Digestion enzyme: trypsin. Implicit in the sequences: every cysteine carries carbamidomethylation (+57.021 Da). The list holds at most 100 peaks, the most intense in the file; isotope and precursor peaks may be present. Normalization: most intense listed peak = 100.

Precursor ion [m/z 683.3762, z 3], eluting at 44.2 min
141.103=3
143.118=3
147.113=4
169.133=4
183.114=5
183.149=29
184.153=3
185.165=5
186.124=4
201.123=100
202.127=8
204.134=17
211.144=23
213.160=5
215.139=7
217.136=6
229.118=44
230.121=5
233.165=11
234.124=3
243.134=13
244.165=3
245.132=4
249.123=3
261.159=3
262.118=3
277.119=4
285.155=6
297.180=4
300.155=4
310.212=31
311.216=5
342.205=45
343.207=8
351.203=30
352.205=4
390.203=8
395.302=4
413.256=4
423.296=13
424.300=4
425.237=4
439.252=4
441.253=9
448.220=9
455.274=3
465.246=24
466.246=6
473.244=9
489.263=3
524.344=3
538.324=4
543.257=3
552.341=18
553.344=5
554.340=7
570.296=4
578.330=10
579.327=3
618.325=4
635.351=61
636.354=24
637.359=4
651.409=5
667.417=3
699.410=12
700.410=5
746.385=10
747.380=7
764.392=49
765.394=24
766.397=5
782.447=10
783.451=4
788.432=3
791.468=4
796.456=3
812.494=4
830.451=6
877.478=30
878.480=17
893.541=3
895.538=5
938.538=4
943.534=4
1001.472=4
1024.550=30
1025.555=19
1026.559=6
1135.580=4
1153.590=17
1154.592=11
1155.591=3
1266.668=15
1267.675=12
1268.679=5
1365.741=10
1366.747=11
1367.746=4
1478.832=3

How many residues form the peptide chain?
It contains 18 residues.

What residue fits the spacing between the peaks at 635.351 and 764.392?
Gap of 129.041 observed, consistent with residue mass 129.043 for glutamate (E).

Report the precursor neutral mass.
2047.107 Da, the result of (m/z minus 1.00728) times 3.

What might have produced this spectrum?
DLIMPIVLEFLEGLNFGK, probability 99%

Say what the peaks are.
147.113 y1, 183.149 internal-PI-28, 184.153 internal-PI-28 iso1, 185.165 internal-IV-28, 186.124 y2-18, 201.123 a2, 202.127 a2 iso1, 204.134 y2, 211.144 internal-PI, 213.160 internal-IV, 215.139 internal-LE-28, 217.136 internal-IM-28, 229.118 b2, 230.121 b2 iso1, 233.165 internal-FL-28, 234.124 internal-NF-28, 243.134 internal-LE, 245.132 internal-IM, 249.123 internal-EF-28, 261.159 internal-FL, 262.118 internal-NF, 277.119 internal-EF, 285.155 internal-GLN, 300.155 internal-LEG, 310.212 internal-PIV, 311.216 internal-PIV iso1, 342.205 b3, 343.207 b3 iso1, 351.203 y3, 352.205 y3 iso1, 390.203 internal-LEF, 423.296 internal-PIVL, 424.300 internal-PIVL iso1, 441.253 internal-MPIV, 448.220 y4-17, 465.246 y4, 466.246 y4 iso1, 473.244 b4, 552.341 internal-PIVLE, 553.344 internal-PIVLE iso1, 570.296 b5, 578.330 y5, 618.325 y6-17, 635.351 y6, 636.354 y6 iso1, 637.359 y6 iso2, 699.410 internal-PIVLEF, 700.410 internal-PIVLEF iso1, 746.385 y7-18, 764.392 y7, 765.394 y7 iso1, 766.397 y7 iso2, 782.447 b7, 783.451 b7 iso1, 877.478 y8, 878.480 y8 iso1, 895.538 b8, 1024.550 y9, 1025.555 y9 iso1, 1026.559 y9 iso2, 1135.580 y10-18, 1153.590 y10, 1154.592 y10 iso1, 1155.591 y10 iso2, 1266.668 y11, 1267.675 y11 iso1, 1268.679 y11 iso2, 1365.741 y12, 1366.747 y12 iso1, 1367.746 y12 iso2, 1478.832 y13

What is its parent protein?
Glycine--tRNA ligase beta subunit (glyS, P56454, Helicobacter pylori), residues 133 to 150.